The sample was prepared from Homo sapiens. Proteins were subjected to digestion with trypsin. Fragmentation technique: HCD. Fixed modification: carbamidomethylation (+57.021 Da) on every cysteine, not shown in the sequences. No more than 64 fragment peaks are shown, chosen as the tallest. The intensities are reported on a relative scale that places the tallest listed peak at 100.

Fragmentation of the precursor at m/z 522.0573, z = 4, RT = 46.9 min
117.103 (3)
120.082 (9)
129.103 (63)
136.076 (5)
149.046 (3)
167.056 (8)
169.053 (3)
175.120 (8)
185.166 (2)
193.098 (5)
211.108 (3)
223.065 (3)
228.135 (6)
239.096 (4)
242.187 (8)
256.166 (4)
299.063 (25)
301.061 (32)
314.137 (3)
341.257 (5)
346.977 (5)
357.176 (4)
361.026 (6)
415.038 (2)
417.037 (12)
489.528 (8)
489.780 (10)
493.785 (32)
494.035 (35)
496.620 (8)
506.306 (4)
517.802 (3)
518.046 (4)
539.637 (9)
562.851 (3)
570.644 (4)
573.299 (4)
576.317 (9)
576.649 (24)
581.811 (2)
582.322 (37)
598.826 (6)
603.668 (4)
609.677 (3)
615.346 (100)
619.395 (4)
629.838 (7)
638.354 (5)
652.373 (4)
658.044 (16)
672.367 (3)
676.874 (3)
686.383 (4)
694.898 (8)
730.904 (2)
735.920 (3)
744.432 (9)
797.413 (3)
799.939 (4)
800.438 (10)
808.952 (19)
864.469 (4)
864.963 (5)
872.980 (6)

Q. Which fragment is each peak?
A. 175.120: y1; 228.135: VQ internal; 242.187: b2; 341.257: b3; 357.176: VQE internal; 493.785: y16^4+; 494.035: y16^4+ isotope; 496.620: y12^3+; 517.802: p-NH3^4+; 539.637: y13^3+; 573.299: y9-NH3^2+; 581.811: y9^2+; 582.322: y14^3+; 615.346: y15^3+; 629.838: y10-NH3^2+; 638.354: y10^2+; 658.044: y16^3+; 686.383: y11-NH3^2+; 694.898: y11^2+; 735.920: y12-NH3^2+; 744.432: y12^2+; 799.939: y13-H2O^2+; 800.438: y13-NH3^2+; 808.952: y13^2+; 864.469: y14-NH3^2+; 864.963: y14-NH3^2+ isotope; 872.980: y14^2+

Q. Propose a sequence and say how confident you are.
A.
1. IKVQEVILSRWVSSRER - firm